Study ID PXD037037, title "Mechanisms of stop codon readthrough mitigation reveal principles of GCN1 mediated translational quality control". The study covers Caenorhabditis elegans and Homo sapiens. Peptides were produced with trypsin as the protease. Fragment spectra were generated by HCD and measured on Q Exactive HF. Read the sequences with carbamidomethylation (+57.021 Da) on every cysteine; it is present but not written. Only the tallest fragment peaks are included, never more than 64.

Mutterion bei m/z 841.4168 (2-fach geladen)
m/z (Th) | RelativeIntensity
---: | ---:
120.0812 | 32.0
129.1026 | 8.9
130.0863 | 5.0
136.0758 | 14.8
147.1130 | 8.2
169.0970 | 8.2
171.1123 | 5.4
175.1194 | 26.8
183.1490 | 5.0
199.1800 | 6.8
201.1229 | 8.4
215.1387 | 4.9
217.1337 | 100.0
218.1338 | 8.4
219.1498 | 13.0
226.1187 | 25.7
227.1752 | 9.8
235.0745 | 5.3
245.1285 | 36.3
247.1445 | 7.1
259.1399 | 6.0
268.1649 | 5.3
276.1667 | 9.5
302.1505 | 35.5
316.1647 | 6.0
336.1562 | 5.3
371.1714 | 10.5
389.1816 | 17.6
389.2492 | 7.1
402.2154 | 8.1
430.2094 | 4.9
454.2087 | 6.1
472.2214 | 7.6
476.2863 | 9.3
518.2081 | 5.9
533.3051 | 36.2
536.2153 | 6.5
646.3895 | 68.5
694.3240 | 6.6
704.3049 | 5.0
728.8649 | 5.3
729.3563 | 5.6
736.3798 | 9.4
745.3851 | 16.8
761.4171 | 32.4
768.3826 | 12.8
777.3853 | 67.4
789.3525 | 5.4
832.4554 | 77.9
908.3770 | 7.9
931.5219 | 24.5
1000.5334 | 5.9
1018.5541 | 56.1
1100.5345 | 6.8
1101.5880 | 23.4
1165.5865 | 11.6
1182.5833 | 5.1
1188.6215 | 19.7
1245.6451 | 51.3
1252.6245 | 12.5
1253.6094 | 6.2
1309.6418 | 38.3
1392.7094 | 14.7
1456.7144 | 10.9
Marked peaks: 175.1194 = y1; 276.1667 = y2; 389.2492 = y3; 476.2863 = y4; 533.3051 = y5; 646.3895 = y6; 761.4171 = y7; 832.4554 = y8; 931.5219 = y9; 1018.5541 = y10; 1165.5865 = y11; 1252.6245 = y12; 1309.6418 = y13; 1456.7144 = y14; 728.8649 = y14²⁺; 777.3853 = y15²⁺; 226.1187 = b3; 430.2094 = b5; 259.1399 = y2-NH3; 1101.5880 = y11-CH4SO; 1188.6215 = y12-CH4SO; 1245.6451 = y13-CH4SO; 1392.7094 = y14-CH4SO; 745.3851 = y15-CH4SO²⁺; 768.3826 = y15-H2O²⁺; 402.2154 = a5; 169.0970 = internal AP; 171.1123 = internal VA; 201.1229 = internal SL; 215.1387 = internal LT; 217.1337 = internal PF-CO; 235.0745 = internal SM[Oxidation]; 245.1285 = internal PF; 302.1505 = internal PFG; 316.1647 = internal APF; 389.1816 = internal PFGS; 536.2153 = internal PFGSM[Oxidation]; 120.0812 = imm. F
Suggested sequence: GAPFGSM[Oxidation]SVADLGSLTR
Estimated confidence: 99%
Could also be: none in contention
Chemical formula: C71H116N20O25S | Monoisotopic mass: 1680.8141 Da | Matched intensity: 83% | Bond coverage: 15 of 16 | Species: Caenorhabditis elegans | Specificity: one end was not made by the enzyme | Residues whose order the peaks leave open: G1-A2